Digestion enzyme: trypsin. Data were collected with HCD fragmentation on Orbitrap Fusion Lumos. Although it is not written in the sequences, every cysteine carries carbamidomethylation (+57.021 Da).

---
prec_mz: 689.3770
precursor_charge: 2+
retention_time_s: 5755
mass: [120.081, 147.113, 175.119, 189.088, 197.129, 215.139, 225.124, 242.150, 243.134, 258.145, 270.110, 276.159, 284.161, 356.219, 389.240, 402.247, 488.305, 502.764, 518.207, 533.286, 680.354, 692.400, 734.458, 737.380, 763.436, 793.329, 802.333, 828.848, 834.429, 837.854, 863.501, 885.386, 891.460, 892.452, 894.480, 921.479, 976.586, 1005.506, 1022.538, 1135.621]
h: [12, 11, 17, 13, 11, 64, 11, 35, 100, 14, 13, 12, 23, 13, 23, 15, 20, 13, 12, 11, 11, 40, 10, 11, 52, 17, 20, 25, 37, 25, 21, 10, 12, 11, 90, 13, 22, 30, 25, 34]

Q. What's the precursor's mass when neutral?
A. That works out to 1376.739 Da: (m/z − 1.00728) × 2.

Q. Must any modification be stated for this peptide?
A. None.

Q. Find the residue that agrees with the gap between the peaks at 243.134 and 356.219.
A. The gap equals 113.085 and corresponds to leucine or isoleucine (L/I), which has a residue mass of 113.084.

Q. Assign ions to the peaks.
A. 120.08: immonium F | 147.11: y1 | 215.14: a2 | 225.12: b2-H2O | 242.15: int. LQ | 243.13: b2 | 258.15: y2-H2O | 276.16: y2 | 356.22: b3 | 389.24: y3 | 488.31: y4 | 502.76: y9-H2O++ | 692.40: y6 | 763.44: y7 | 894.48: y8 | 1005.51: y9-NH3 | 1022.54: y9 | 1135.62: y10

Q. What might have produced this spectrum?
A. LELQMAGFVLEK (0.99)

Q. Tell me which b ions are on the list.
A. b2 and b3.

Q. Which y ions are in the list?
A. y1, y2, y3, y4, y6, y7, y8, y9 and y10.

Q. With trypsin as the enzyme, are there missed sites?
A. None were missed.